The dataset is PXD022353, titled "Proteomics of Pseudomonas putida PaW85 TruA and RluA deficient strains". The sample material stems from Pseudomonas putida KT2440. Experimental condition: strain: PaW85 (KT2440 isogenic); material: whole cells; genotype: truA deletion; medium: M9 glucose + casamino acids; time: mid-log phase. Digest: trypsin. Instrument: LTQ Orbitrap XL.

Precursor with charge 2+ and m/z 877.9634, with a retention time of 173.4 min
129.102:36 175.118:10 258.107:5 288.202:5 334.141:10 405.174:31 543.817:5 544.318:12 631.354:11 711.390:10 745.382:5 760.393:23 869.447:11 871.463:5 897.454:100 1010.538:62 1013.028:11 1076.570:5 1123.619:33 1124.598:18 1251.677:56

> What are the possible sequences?
  FGEAVQLIHELNQTR	99%

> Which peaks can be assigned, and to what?
* 175.118 = y(1)
* 258.107 = internal GEA
* 334.141 = b(3)
* 405.174 = b(4)
* 631.354 = y(5)
* 711.390 = y(12)²⁺
* 745.382 = b(7)
* 760.393 = y(6)
* 869.447 = parent-NH3²⁺
* 897.454 = y(7)
* 1010.538 = y(8)
* 1123.619 = y(9)
* 1251.677 = y(10)

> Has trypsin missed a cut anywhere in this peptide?
None.

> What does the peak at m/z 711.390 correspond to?
m/z 711.390 is assigned as y(12)²⁺, that is, the last 12 residues (AVQLIHELNQTR), charge 2+.